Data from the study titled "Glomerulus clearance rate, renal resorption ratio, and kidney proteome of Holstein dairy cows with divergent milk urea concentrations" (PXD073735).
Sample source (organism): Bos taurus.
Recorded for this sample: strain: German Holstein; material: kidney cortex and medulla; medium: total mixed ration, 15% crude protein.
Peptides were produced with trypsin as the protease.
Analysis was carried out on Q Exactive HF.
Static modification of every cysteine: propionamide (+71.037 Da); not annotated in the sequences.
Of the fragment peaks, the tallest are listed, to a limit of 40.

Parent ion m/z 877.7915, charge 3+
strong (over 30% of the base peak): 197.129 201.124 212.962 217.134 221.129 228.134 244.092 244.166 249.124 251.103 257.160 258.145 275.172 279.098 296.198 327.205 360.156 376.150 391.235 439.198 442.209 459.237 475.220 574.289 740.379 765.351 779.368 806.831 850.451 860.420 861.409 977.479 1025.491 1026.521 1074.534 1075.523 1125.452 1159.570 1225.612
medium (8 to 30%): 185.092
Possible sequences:
1. LNVVGPPGGQSLCLSLDDLYQFPK 90%
Modifications: only the fixed ones | Molecular formula: C119H187N29O36S | Share of listed intensity explained: 18% | Backbone bonds with an ion: 7 of 23 | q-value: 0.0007 | Protein match: Sulfite oxidase, mitochondrial (SUOX, Q3MHX0) | Position in protein: 234-257 | Species: Bos taurus | Neutral mass: 2630.353 Da | Residues the ladder does not order: L1-N2, V4-P6, P7-L14, S15-L16, D17-Q21, P23-K24
Marked peaks: 244.166 -> y2 | 391.235 -> y3 | 1025.491 -> y8 | 1225.612 -> y10 | 1026.521 -> y18++ | 228.134 -> b2 | 327.205 -> b3